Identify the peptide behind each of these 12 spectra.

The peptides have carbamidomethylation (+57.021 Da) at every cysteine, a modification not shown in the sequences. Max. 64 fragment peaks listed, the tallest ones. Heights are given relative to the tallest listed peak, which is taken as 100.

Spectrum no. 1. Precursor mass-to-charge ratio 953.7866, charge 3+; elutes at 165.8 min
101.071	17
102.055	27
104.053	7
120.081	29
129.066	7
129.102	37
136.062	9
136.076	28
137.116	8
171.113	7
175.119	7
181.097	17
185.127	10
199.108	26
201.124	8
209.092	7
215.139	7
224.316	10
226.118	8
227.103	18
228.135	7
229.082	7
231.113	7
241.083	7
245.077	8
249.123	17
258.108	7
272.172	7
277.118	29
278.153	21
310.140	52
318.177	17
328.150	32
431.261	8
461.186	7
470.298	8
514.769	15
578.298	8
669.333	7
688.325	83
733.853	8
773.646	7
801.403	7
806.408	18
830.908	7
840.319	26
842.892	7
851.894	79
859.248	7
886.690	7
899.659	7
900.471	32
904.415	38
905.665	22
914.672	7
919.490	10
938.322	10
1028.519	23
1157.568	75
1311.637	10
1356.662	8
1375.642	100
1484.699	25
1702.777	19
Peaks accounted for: 318.18 y3 +GNK, 431.26 y4 +L, 578.30 y5 +M[Oxidation], 806.41 y7 +DI, 919.49 y8 +L, 1375.64 y12, 688.33 y12 2+, 1702.78 y15 +PTE, 851.89 y15 2+, 470.30 b4, 801.40 b7 +ESD, 900.47 b8 +V, 1028.52 b9 +Q, 514.77 b9 2+, 1157.57 b10 +E, 1484.70 b13 +PTE, 129.10 y1-H2O, 1311.64 y12-CH4SO, 842.89 y15-H2O 2+, 733.85 b13-H2O 2+, 904.42 b16-H2O 2+, 201.12 a2, 171.11 internal LG, 181.10 internal PT-H2O, 199.11 internal PT, 209.09 internal EP-H2O, 227.10 internal EP, 228.14 internal VQ, 245.08 internal ED, 258.11 internal QE, 310.14 internal EPT-H2O, 328.15 internal EPT, 101.07 Q immonium, 102.06 E immonium, 104.05 M immonium
Sequence: DLKIESDVQEPTEPEDDLDIM[Oxidation]LGNK [very likely]
Molecular formula: C120H195N29O49S
Source protein: Eukaryotic translation initiation factor 2 subunit 2 (EIF2S2, P20042)

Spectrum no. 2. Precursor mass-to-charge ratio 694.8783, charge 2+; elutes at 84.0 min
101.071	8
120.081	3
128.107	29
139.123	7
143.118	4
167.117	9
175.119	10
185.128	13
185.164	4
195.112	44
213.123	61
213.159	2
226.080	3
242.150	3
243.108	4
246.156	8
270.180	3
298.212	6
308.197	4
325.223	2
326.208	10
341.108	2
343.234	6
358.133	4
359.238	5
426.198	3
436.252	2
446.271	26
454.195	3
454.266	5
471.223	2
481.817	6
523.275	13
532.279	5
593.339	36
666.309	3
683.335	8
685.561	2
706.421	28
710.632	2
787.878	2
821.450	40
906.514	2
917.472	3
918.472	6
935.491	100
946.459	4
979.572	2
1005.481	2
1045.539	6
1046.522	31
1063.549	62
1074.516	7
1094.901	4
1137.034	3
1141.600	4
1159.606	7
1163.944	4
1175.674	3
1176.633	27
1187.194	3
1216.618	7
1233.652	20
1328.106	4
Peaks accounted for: 175.12 y1 +R, 246.16 y2 +A, 359.24 y3 +L, 446.27 y4 +S, 593.34 y5 +F, 706.42 y6 +L, 821.45 y7 +D, 935.49 y8 +N, 1063.55 y9 +Q, 532.28 y9 2+, 1176.63 y10 +L, 1233.65 y11 +G, 213.12 b2 +[Acetyl]-LG, 326.21 b3 +L, 454.27 b4 +Q, 683.34 b6 +ND, 918.47 y8-NH3, 1045.54 y9-H2O, 1046.52 y9-NH3, 523.28 y9-H2O 2+, 1159.61 y10-NH3, 1216.62 y11-NH3, 195.11 b2-H2O, 308.20 b3-H2O, 436.25 b4-H2O, 666.31 b6-NH3, 128.11 a1, 185.13 a2, 298.21 a3, 242.15 internal LQ, 243.11 internal QN, 358.13 internal QND, 101.07 Q immonium, 120.08 F immonium
Sequence: [Acetyl]-LGLQNDLFSLAR [near certain]
Molecular formula: C62H101N17O19
Source protein: Puromycin-sensitive aminopeptidase (NPEPPS, P55786)

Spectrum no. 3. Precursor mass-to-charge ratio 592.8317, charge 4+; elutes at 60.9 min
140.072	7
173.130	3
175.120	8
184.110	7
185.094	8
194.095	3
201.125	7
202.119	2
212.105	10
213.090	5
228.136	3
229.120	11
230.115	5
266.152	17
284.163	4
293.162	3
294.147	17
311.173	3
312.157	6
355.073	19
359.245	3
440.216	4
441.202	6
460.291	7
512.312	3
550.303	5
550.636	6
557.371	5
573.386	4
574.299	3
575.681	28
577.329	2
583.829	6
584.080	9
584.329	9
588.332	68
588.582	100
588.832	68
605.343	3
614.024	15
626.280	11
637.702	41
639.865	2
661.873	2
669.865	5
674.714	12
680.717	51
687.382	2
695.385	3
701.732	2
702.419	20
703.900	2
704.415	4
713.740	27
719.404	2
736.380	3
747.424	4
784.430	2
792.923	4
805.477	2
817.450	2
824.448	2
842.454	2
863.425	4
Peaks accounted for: 175.12 y1 +R, 359.25 y3 +LA, 460.29 y4 +T, 702.42 y6 +EL, 817.45 y7 +D, 575.68 y15 3+, 614.02 y16 3+ +D, 637.70 y17 3+ +A, 680.72 y18 3+ +E, 713.74 y19 3+ +V, 747.42 y20 3+ +T, 230.12 b2 +QT, 212.11 b2-H2O, 213.09 b2-NH3, 311.17 b3-H2O, 312.16 b3-NH3, 440.22 b4-H2O, 441.20 b4-NH3, 626.28 b6-H2O, 202.12 a2, 588.33 precursor-H2O 4+, 588.58 precursor-NH3 4+, 173.13 internal TV-CO, 201.13 internal TV, 229.12 internal VE, 588.83 precursor-NH3 4+ iso1
Sequence: QTVEADVNGLRRVLDELTLAR [near certain]
Molecular formula: C100H174N32O34
Source protein: Keratin, type I cytoskeletal 16 (KRT16, P08779)

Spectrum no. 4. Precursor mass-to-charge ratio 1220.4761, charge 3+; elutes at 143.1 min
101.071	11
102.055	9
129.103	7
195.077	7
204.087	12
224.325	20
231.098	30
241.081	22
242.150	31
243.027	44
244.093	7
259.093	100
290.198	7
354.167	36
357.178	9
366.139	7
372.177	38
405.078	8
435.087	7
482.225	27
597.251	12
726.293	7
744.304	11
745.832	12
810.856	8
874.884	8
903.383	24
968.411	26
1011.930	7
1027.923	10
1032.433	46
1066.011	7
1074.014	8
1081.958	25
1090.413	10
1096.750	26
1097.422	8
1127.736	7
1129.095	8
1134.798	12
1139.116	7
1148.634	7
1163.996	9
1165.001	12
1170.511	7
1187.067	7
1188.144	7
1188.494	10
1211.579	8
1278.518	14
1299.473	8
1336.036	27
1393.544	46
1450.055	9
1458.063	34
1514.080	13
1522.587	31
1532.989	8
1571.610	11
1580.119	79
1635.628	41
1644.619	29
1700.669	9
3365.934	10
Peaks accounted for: 745.83 y13 2+, 874.88 y15 2+ +EE, 903.38 y16 2+ +G, 1032.43 y18 2+ +EE, 1081.96 y19 2+ +V, 1278.52 y22 2+ +DDY, 1336.04 y23 2+ +D, 1393.54 y24 2+ +D, 1458.06 y25 2+ +E, 1522.59 y26 2+ +E, 1580.12 y27 2+ +D, 1700.67 y29 2+ +IQ, 259.09 b2 +EE, 372.18 b3 +I, 744.30 b6 +QDE, 129.10 y1-H2O, 1514.08 y26-NH3 2+, 1635.63 y28-NH3 2+, 241.08 b2-H2O, 354.17 b3-H2O, 482.23 b4-H2O, 597.25 b5-H2O, 726.29 b6-H2O, 102.06 a1, 231.10 a2, 242.15 internal IQ, 244.09 internal QD, 357.18 internal IQD, 101.07 Q immonium
Sequence: EEIQDEEDDDDYVEEGEEEEEEEEGGLRGEK picked at isotope +1 [very likely]
Molecular formula: C146H216N36O74
Source protein: Acidic leucine-rich nuclear phosphoprotein 32 family member E (ANP32E, Q9BTT0)

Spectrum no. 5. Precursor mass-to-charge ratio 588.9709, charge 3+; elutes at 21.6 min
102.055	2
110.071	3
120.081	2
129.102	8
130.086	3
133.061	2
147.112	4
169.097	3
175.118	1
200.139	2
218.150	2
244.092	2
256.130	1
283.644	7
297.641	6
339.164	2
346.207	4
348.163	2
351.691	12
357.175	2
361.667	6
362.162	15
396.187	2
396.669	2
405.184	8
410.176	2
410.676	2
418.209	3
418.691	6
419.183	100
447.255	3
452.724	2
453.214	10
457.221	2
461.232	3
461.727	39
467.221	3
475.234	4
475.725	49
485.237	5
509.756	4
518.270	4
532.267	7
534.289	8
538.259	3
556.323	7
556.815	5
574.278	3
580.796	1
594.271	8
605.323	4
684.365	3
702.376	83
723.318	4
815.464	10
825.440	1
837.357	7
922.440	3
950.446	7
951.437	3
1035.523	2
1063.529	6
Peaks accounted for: 147.11 y1 +K, 218.15 y2 +A, 346.21 y4 +GA, 447.26 y5 +T, 534.29 y6 +S, 605.32 y7 +A, 702.38 y8 +P, 351.69 y8 2+, 815.46 y9 +I, 825.44 y17 2+, 457.22 b5, 594.27 b6 +H, 297.64 b6 2+, 723.32 b7 +Q[Deamidated], 362.16 b7 2+, 837.36 b8 +N, 419.18 b8 2+, 950.45 b9 +I, 475.73 b9 2+, 1063.53 b10 +I, 532.27 b10 2+, 580.80 b11 2+ +P, 129.10 y1-H2O, 130.09 y1-NH3, 200.14 y2-H2O, 684.37 y8-H2O, 410.18 b8-H2O 2+, 410.68 b8-NH3 2+, 169.10 internal PA, 244.09 internal Q[Deamidated]N, 256.13 internal PAS, 357.18 internal Q[Deamidated]NI, 485.24 internal PASTGA, 110.07 H immonium
Sequence: DGRGAHQ[Deamidated]NIIPASTGAAK [very likely]
Molecular formula: C73H121N25O26
Source protein: Glyceraldehyde-3-phosphate dehydrogenase, testis-specific (GAPDHS, O14556)

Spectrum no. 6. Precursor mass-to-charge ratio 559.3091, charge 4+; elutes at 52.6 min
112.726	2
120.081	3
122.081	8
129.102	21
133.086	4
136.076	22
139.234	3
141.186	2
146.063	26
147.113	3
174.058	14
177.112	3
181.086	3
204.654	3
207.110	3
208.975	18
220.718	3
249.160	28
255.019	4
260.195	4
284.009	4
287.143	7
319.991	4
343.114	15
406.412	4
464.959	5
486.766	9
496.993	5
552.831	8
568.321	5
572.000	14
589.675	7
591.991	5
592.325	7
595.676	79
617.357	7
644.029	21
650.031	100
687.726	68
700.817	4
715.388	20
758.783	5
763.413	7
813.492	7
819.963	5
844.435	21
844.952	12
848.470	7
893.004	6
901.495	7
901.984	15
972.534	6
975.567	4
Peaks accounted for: 147.11 y1 +K, 260.20 y2 +I, 568.32 y6, 715.39 y7 +F, 844.44 y8 +E, 972.53 y9 +K, 486.77 y9 2+, 572.00 y16 3+, 893.00 y17 2+ +A, 595.68 y17 3+, 650.03 y18 3+ +Y, 687.73 y19 3+ +L, 174.06 b1 +[Acetyl]-M, 287.14 b2 +L, 129.10 y1-H2O, 146.06 a1, 120.08 F immonium, 136.08 Y immonium
Sequence: [Acetyl]-MLYAATRATLKKEFGGGHIK [near certain]
Molecular formula: C101H164N28O27S
Source protein: Twinfilin-1 (TWF1, Q12792)

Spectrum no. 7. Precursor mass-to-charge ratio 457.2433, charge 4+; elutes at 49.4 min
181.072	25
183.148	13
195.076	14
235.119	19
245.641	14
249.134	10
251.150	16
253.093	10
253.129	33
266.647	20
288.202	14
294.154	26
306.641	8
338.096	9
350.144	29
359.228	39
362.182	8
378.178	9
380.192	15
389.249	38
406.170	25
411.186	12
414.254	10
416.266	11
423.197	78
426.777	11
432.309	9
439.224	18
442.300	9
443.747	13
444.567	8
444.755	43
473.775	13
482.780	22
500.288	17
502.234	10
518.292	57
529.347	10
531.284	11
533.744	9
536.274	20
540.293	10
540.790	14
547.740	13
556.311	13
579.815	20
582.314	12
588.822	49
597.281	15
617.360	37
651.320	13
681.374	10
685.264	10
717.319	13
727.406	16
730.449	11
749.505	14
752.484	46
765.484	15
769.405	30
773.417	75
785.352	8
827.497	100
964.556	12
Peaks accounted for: 288.20 y2 +LR, 389.25 y3 +T, 518.29 y4 +E, 617.36 y5 +V, 730.45 y6 +I, 827.50 y7 +P, 414.25 y7 2+, 964.56 y8 +H, 482.78 y8 2+, 540.29 y9 2+ +D, 588.82 y10 2+ +P, 181.07 b1 +[Carbamyl]-H, 294.15 b2 +L, 423.20 b3 +E, 536.27 b4 +I, 500.29 y4-H2O, 473.78 y8-H2O 2+, 531.28 y9-H2O 2+, 579.82 y10-H2O 2+, 235.12 internal HP, 253.09 internal DH, 350.14 internal PDH
Sequence: [Carbamyl]-HLEINPDHPIVETLR [near certain]
Molecular formula: C80H128N24O25
Source protein: Heat shock protein HSP 90-beta (HSP90AB1, P08238)

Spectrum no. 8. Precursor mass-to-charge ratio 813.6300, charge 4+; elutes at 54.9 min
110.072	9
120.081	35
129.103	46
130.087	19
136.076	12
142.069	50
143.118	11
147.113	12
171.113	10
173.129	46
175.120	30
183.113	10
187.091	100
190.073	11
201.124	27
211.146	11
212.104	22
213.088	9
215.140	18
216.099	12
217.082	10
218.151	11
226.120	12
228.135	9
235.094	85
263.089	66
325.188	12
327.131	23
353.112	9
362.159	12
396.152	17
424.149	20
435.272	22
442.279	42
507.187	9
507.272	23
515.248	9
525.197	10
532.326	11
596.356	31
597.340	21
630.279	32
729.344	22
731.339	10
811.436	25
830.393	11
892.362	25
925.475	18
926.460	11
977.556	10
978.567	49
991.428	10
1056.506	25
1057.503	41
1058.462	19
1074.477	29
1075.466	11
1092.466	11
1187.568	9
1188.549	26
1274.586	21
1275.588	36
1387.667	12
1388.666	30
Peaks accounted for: 147.11 y1 +K, 218.15 y2 +A, 597.34 y5 +HQ[Deamidated]I, 811.44 y7 +VD, 926.46 y8 +D, 1057.50 y9 +M, 1188.55 y10 +M, 1275.59 y11 +S, 1388.67 y12 +L, 263.09 b2 +MM, 362.16 b3 +V, 892.36 b8, 991.43 b9 +V, 1092.47 b10 +T, 129.10 y1-H2O, 130.09 y1-NH3, 201.12 y2-NH3, 1074.48 b10-H2O, 1274.59 b12-H2O, 235.09 a2, 110.07 H immonium
Sequence: MMVDKDGDVTVTNDGATILSMMDVDHQ[Deamidated]IAK [very likely]
Molecular formula: C134H223N35O50S4
Source protein: T-complex protein 1 subunit epsilon (CCT5, P48643)

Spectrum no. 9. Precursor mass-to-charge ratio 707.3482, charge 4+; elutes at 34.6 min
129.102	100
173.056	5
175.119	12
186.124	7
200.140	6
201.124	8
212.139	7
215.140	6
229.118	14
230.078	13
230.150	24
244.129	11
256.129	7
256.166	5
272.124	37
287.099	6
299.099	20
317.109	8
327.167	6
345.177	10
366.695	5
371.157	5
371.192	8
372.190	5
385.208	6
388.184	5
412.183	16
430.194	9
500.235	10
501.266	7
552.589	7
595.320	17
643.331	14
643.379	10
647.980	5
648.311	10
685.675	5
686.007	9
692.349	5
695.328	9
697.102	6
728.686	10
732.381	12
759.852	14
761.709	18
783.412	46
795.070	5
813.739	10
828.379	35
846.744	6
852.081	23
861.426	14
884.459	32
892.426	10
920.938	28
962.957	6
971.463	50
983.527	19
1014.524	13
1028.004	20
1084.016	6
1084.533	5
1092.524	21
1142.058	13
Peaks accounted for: 175.12 y1 +R, 595.32 y5, 732.38 y6 +H, 366.70 y6 2+, 861.43 y7 +E, 695.33 y11 2+, 759.85 y12 2+ +E, 828.38 y13 2+ +H, 552.59 y13 3+, 892.43 y14 2+ +K, 920.94 y15 2+ +G, 971.46 y16 2+ +T, 647.98 y16 3+, 1028.00 y17 2+ +I, 685.68 y17 3+, 1092.52 y18 2+ +E, 728.69 y18 3+, 1142.06 y19 2+ +V, 761.71 y19 3+, 813.74 y21 3+ +GV, 852.08 y22 3+ +D, 388.18 b3 +[Carbamyl]-TKD, 962.96 y16-NH3 2+, 1084.02 y18-NH3 2+, 256.13 b2-NH3, 371.16 b3-NH3, 173.06 internal DG, 186.12 internal GK, 201.12 internal IS, 215.14 internal IT, 229.12 internal VE, 244.13 internal KD, 256.17 internal GVV, 272.12 internal DGV, 371.19 internal DGVV, 385.21 internal GVVE, 648.31 y16 3+ iso1, 686.01 y17 3+ iso1
Sequence: [Carbamyl]-TKDGVVEITGKHEERQDEHGYISR [near certain]
Molecular formula: C118H188N38O43
Source protein: Heat shock protein beta-1 (HSPB1, P04792)

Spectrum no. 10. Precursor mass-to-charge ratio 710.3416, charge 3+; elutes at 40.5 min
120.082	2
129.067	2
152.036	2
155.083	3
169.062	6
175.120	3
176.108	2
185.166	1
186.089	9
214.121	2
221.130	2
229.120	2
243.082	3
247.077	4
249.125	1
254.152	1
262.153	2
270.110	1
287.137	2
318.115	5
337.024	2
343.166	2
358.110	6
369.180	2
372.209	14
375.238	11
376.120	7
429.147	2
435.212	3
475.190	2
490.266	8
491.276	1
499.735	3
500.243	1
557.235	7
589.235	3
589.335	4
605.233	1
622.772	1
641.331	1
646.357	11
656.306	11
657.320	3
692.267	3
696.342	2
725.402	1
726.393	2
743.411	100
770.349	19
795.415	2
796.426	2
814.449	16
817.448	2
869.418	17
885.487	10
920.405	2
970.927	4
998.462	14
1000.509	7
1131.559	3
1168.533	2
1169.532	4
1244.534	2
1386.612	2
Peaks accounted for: 175.12 y1 +R, 262.15 y2 +S, 375.24 y3 +L, 490.27 y4 +D, 589.34 y5 +V, 646.36 y6 +G, 743.41 y7 +P, 372.21 y7 2+, 814.45 y8 +A, 885.49 y9 +A, 1000.51 y10 +D, 1131.56 y11 +M, 557.24 b6, 656.31 b7 +V, 770.35 b8 +N, 869.42 b9 +V, 998.46 b10 +E, 1244.53 b12 +MD, 1386.61 b14 +AA, 725.40 y7-H2O, 155.08 internal PG, 214.12 internal VN, 229.12 internal VE, 247.08 internal MD, 254.15 internal PGV, 318.12 internal MDA, 343.17 internal NVE, 358.11 internal EMD-H2O, 369.18 internal PGVD, 376.12 internal EMD, 475.19 internal VEMD
Sequence: [Carbamyl]-GQVGGDVNVEMDAAPGVDLSR [near certain]
Molecular formula: C86H141N27O34S
Source protein: Keratin, type I cytoskeletal 14 (KRT14, P02533)

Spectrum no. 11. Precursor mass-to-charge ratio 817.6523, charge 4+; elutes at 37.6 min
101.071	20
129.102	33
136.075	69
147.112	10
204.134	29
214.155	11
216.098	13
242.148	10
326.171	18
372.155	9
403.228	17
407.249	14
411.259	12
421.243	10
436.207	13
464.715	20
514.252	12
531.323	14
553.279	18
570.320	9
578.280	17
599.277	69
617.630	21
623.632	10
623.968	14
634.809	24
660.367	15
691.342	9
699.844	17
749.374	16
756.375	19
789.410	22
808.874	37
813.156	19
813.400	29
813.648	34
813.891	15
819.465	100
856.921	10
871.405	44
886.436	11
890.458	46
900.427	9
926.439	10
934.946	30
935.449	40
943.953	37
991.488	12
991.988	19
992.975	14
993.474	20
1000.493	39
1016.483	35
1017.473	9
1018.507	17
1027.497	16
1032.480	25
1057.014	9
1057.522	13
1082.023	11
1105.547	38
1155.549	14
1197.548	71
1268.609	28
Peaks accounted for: 147.11 y1 +K, 204.13 y2 +G, 403.23 y4 +AQ, 531.32 y5 +K, 660.37 y6 +E, 789.41 y7 +E, 890.46 y8 +T, 1018.51 y9 +Q, 1105.55 y10 +S, 553.28 y10 2+, 1268.61 y11 +Y, 634.81 y11 2+, 691.34 y12 2+ +I, 935.45 y17 2+, 623.97 y17 3+, 992.98 y18 2+ +D, 1057.01 y19 2+ +K, 407.25 b3 +RLH, 570.32 b4 +Y, 756.38 b6 +GE, 871.41 b7 +N[Deamidated], 436.21 b7 2+, 464.72 b8 2+ +G, 1027.50 b9 +V, 514.25 b9 2+, 1155.55 b10 +Q, 578.28 b10 2+, 699.84 b12 2+ +KD, 749.37 b13 2+ +V, 856.92 b15 2+ +SQ, 900.43 b16 2+ +S, 943.95 b17 2+ +S, 1000.49 b18 2+ +I, 1082.02 b19 2+ +Y, 129.10 y1-H2O, 934.95 b17-H2O 2+, 991.49 b18-H2O 2+, 991.99 b18-NH3 2+, 813.16 precursor-H2O 4+, 813.40 precursor-NH3 4+, 216.10 internal SQ, 101.07 Q immonium, 136.08 Y immonium, 813.65 precursor-NH3 4+ iso1, 993.47 y18 2+ iso1, 1057.52 y19 2+ iso1
Sequence: RLHYGEN[Deamidated]GVQKDVSQSSIYSQTEEKAQGK [near certain]
Molecular formula: C138H219N41O51
Source protein: Semenogelin-1 (SEMG1, P04279)

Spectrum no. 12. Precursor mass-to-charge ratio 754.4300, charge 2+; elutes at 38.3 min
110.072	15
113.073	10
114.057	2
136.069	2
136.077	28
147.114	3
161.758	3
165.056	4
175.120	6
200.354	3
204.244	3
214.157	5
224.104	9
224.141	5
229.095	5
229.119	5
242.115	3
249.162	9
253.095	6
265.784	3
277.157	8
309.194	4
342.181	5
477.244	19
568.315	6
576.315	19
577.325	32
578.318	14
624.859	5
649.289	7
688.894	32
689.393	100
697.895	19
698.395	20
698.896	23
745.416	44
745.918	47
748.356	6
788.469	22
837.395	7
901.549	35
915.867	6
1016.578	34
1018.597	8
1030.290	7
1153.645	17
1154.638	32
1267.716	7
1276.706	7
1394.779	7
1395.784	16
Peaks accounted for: 175.12 y1 +R, 477.24 y5, 576.32 y6 +V, 689.39 y7 +L, 788.47 y8 +V, 901.55 y9 +I, 1016.58 y10 +D, 1153.65 y11 +H, 577.33 y11 2+, 114.06 b1 +[Acetyl]-A, 568.32 y11-H2O 2+, 624.86 y12-H2O 2+, 224.14 b2-H2O, 214.16 a2, 745.92 precursor-NH3 2+, 229.12 internal DI, 253.10 internal HD, 110.07 H immonium
Sequence: [Acetyl]-AKIHDIVLVGGSTR [very likely]
Molecular formula: C66H114N20O20
Source protein: Heat shock 70 kDa protein 1-like (HSPA1L, P34931)

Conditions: Sample origin: Homo sapiens. Proteins were cut into peptides with trypsin. The fragmentation method was HCD.